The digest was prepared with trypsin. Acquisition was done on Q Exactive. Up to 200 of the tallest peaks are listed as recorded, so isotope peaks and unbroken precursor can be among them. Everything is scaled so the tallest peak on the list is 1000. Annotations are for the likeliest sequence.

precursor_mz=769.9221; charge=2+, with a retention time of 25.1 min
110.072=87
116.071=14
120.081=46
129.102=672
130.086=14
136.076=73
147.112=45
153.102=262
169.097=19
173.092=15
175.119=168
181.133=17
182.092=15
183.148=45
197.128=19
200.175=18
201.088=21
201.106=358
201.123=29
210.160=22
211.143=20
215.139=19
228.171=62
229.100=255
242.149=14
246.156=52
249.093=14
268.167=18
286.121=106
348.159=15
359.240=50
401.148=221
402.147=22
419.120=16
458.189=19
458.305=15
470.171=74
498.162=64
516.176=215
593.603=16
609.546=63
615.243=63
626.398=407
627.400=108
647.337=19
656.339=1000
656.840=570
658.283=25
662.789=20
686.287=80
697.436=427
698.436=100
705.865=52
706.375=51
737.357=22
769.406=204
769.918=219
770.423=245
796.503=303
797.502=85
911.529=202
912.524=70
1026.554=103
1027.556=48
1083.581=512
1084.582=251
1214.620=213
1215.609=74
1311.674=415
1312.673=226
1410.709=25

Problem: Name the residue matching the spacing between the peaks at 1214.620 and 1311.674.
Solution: Gap of 97.054 observed, consistent with residue mass 97.053 for proline (P).

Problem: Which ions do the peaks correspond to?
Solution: y_13 2+ at 656.339; y_13 2+ M+1 at 656.840; y_11 at 1083.581; y_7 at 697.436; y_13 at 1311.674; y_6 at 626.398; int PM-CO at 201.106; y_8 at 796.503; int PM at 229.100; y_11 M+1 at 1084.582; precursor 2+ M+1 at 770.423; y_13 M+1 at 1312.673; int PMGD at 401.148; precursor 2+ at 769.918; int PMGDD at 516.176; y_12 at 1214.620; y_9 at 911.529; y_1 at 175.119; y_6 M+1 at 627.400; int PMG at 286.121; y_10 at 1026.554; y_7 M+1 at 698.436; y_8 M+1 at 797.502; int PMGDDV at 615.243; b_2 at 228.171; y_2 at 246.156; y_3 at 359.240; y_10 M+1 at 1027.556; b_2-H2O at 210.160; b_2-NH3 at 211.143; int AP at 169.097; int VP at 197.128; a_2 at 200.175; int VAP at 268.167; int MGDD at 419.120; y_4 at 458.305

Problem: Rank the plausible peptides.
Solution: KVPMGDDVAPAVIAR (almost certain, 99%)

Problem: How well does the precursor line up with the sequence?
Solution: Using the theoretical m/z of 769.9216, one obtains an error of +0.6 ppm.

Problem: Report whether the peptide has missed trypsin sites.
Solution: 1 altogether: after K1.

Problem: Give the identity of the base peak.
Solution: Identity of m/z 656.339: y_13 2+ - the last 13 residues (PMGDDVAPAVIAR), charge 2+.